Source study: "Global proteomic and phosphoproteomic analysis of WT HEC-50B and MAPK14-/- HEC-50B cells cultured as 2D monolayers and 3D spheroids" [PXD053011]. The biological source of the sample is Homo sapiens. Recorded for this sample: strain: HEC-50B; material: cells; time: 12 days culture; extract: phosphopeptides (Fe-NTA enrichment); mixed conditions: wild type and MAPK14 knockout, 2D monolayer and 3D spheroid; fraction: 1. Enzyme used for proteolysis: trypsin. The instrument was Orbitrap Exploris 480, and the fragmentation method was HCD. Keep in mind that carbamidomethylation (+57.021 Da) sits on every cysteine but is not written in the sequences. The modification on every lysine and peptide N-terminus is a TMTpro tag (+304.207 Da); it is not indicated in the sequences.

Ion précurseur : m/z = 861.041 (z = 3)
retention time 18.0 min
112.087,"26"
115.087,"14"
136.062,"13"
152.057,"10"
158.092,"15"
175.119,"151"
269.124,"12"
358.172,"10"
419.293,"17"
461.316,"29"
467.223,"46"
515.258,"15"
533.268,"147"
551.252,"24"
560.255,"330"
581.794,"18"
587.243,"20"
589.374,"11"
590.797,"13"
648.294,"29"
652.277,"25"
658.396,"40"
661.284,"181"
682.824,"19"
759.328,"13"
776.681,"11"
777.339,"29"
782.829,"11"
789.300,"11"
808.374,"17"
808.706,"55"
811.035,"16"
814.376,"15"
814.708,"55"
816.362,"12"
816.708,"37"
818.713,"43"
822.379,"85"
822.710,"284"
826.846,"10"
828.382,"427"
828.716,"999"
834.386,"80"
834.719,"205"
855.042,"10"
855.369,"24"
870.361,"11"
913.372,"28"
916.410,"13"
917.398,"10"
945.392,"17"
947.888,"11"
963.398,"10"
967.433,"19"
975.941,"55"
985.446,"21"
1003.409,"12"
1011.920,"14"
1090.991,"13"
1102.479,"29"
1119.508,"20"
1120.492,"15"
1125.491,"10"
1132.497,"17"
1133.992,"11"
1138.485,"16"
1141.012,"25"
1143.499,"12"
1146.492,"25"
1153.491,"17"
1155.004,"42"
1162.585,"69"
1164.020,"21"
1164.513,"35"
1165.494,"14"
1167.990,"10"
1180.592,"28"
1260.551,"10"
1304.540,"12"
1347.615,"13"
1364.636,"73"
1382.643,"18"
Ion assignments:
112.087 → imm R-NH3
158.092 → y1-NH3
175.119 → y1
358.172 → y3-NH3
461.316 → b1
467.223 → y8++
515.258 → y5-H2O
533.268 → y5
551.252 → y10-H2O++
560.255 → y10++
581.794 → b9-H3PO4++
589.374 → b2
648.294 → y6
652.277 → y12-H2O++
658.396 → b3-H3PO4
661.284 → y12++
682.824 → b11-H3PO4++
759.328 → y7-H2O
777.339 → y7
782.829 → y15++
828.382 → parent-H3PO4+++
828.716 → parent-H3PO4+++ isotope
855.042 → parent-H2O+++
855.369 → parent-NH3+++
913.372 → y18++
916.410 → y8-NH3
947.888 → y19-H3PO4++
975.941 → b16-H3PO4++
1011.920 → y20-H3PO4++
1102.479 → y10-NH3
1119.508 → y10
1155.004 → b20-H3PO4++
1162.585 → b9-H3PO4
1260.551 → b9
1304.540 → y12-NH3
1364.636 → b11-H3PO4
Leading candidate: RQS(+79.97)SSSAGDSDGEREDSAAER, favoured; RQSS(+79.97)SSAGDSDGEREDSAAER, outside chance; RQSSSS(+79.97)AGDSDGEREDSAAER, outside chance; RQSSS(+79.97)SAGDSDGEREDSAAER, outside chance
These differ only in where the modification sits.
Protein: N-alpha-acetyltransferase 38, NatC auxiliary subunit (NAA38, Q9BRA0)
Location: 20-40
Taxon: Homo sapiens
Precursor neutral mass: 2580.101 Da